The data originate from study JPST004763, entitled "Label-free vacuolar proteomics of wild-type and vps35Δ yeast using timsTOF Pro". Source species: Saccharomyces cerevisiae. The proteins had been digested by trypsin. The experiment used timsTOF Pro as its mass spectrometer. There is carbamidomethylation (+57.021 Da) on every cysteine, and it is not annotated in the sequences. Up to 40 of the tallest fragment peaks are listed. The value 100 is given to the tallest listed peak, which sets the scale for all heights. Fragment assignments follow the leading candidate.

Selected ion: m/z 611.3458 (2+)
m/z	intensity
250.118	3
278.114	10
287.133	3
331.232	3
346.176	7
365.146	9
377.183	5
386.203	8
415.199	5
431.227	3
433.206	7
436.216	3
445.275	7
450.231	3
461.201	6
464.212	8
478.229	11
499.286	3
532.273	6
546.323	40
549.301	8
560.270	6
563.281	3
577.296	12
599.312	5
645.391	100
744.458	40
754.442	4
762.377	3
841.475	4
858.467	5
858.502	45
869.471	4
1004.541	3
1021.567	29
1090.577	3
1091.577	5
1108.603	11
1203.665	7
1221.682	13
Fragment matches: int YN-CO 250.118 | int YN 278.114 | int TNA 287.133 | y3 331.232 | b3-H2O 346.176 | int SYN 365.146 | int YNV 377.183 | int VTNA 386.203 | y4 445.275 | a4 450.231 | b4-NH3 461.201 | int SYNV 464.212 | b4 478.229 | y5 546.323 | a5 549.301 | b5-NH3 560.270 | b5 577.296 | y6 645.391 | y7 744.458 | y8-NH3 841.475 | y8 858.502 | y9-NH3 1004.541 | y9 1021.567 | y10-H2O 1090.577 | y10-NH3 1091.577 | y10 1108.603 | p 1221.682
Match: LSYNVVTNAIK
Certainty: 99%
Other candidates: none found
PTMs: none
Calculated monoisotopic mass: 1220.6765 Da
Matched intensity: 87%
Protein match: Nucleus-vacuole junction protein 2 (NVJ2, Q06833)
Observed mass: 1220.677 Da